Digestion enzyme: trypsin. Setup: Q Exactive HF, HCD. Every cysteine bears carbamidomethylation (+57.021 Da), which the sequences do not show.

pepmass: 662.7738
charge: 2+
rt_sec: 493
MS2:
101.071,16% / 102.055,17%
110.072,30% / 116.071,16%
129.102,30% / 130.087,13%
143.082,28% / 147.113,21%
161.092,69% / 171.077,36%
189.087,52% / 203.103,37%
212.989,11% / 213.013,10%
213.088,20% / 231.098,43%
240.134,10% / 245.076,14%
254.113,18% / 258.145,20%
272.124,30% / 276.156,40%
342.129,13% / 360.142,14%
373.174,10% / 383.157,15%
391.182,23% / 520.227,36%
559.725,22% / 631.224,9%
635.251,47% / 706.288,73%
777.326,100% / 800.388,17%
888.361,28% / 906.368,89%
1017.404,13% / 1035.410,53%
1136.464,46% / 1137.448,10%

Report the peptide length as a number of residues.
Peptide length = 12 residues.

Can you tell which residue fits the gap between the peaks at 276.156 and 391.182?
Gap: 115.026 | Match: aspartate (D) | Residue mass: 115.027

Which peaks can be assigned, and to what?
147.113 [y1 +K], 276.156 [y2 +E], 391.182 [y3 +D], 520.227 [y4 +E], 635.251 [y5 +D], 706.288 [y6 +A], 777.326 [y7 +A], 906.368 [y8 +E], 1035.410 [y9 +E], 1136.464 [y10 +T], 189.087 [b2 +TS], 129.102 [y1-H2O], 130.087 [y1-NH3], 258.145 [y2-H2O], 373.174 [y3-H2O], 888.361 [y8-H2O], 1017.404 [y9-H2O], 559.725 [y10-H2O++], 171.077 [b2-H2O], 272.124 [b3-H2O], 161.092 [a2], 143.082 [internal AA], 203.103 [internal TE-CO], 213.088 [internal TE-H2O], 231.098 [internal TE], 245.076 [internal DE], 342.129 [internal TEE-H2O], 360.142 [internal TEE], 102.055 [E immonium]

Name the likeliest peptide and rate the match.
TSTEEAADEDEK
ID confidence: confident

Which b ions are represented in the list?
b2.